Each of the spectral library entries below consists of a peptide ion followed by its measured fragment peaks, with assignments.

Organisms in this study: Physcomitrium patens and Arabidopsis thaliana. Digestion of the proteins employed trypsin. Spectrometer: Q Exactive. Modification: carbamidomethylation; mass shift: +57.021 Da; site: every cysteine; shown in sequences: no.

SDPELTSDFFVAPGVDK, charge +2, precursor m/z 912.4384
107.97,5
116.07,5
120.08,10 Imm-F
136.08,5
147.11,6 y1
152.27,4
157.06,4
159.09,10
185.07,5
199.11,21 int PE-CO
227.10,68 int PE
244.13,10 y2-H2O
254.15,5 int PGV
257.39,5
262.14,16 y2
300.12,5 b3
325.19,6 int VAPG
340.19,26 int PEL
344.49,6
348.28,5
369.17,10 int PGVD
373.48,5
402.72,6
429.16,16 b4
441.23,7 int PELT
497.27,7 y5-H2O
515.28,100 y5
524.23,5 b5-H2O
542.25,11 b5
586.32,53 y6
604.00,5
625.28,8 b6-H2O
643.29,11 b6
685.39,10 y7
696.15,7
697.31,6
802.39,7 y15-H2O++
811.40,9 y15++
832.45,11 y8
979.52,8 y9
1037.48,7
1094.52,7
1181.58,21 y11
1242.38,5
1282.64,23 y12
1283.61,16
1395.69,7 y13
1396.67,10
Posterior probability: 0.99

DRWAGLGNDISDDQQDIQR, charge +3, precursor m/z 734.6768
101.07,17 Imm-Q
102.06,11
104.55,11
107.97,20
129.92,9
132.93,11
136.08,27
142.65,10
169.10,12
172.07,13 int GN
175.12,39 y1
183.15,22
201.12,15 int IS
287.10,16 int GND
303.18,33 y2
308.12,19
416.26,24 y3
493.23,14 b9++
524.76,37
529.25,30 b4
531.29,31 y4
567.73,13
586.27,19 b5
679.39,13
699.35,34 b6
701.35,12
743.83,14 y13-NH3++
756.37,17 b7
787.40,31 y6
870.42,25 b8
894.10,11
902.42,26 y7
985.44,100 b9
987.43,16
1017.44,25 y8
1048.52,20
1087.47,16 y9-NH3
1104.50,100 y9
1105.47,42
1257.52,14
Posterior probability: 0.99

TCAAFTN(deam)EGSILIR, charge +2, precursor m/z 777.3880
101.07,8
102.09,6
103.21,5
110.07,12
119.08,70
120.08,37 Imm-F
122.95,5
129.10,6
129.94,5
133.04,26 Imm-C(cam)
133.90,4
136.08,18
145.10,8
147.11,13
171.08,41
175.12,32 y1
183.11,5
187.15,6
197.09,8
199.18,8
204.08,7 int CA-CO
210.09,6
212.10,9
216.10,6
217.12,9
221.13,5 int FT-CO
224.10,6
227.05,23
232.08,8 int CA
234.09,20 a2
240.10,8
242.11,72
245.11,24
249.12,11 int FT
258.02,9
262.09,84 b2
276.17,11
288.20,8 y2
298.28,5
303.11,20 int CAA
315.11,7 b3-H2O
333.12,100 b3
369.12,5
376.16,10 a4
386.15,15 b4-H2O
386.21,8
401.29,12 y3
404.16,53 b4
409.78,5
506.21,9
533.22,10 b5-H2O
551.23,9 b5
579.24,6
638.29,13
658.42,40 y6
787.47,43 y7
788.60,5
901.50,9
902.49,60 y8
958.54,11
985.51,6
1002.54,18
1003.55,88 y9
1052.50,7
1149.59,16
1150.61,55 y10
1220.66,7
1221.66,38 y11
1222.65,27
1291.69,12
1292.69,47 y12
1431.54,8
1435.54,6
Posterior probability: 0.99

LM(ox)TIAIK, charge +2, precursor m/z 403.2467
104.65,7
120.08,8
129.10,29 y1-H2O
130.09,22 y1-NH3
136.08,25
147.11,26 y1
180.10,100
185.17,13
187.15,8
197.13,16 b2-CH4SO
215.14,22
218.15,10
260.20,11 y2
261.13,9 b2
268.16,10 int TIA-H2O
286.18,28 int TIA
331.23,17 y3
362.17,10 b3
543.59,10
545.37,37 y5
628.40,13
636.37,8
692.40,22 y6
765.57,10
776.72,9
Posterior probability: 0.99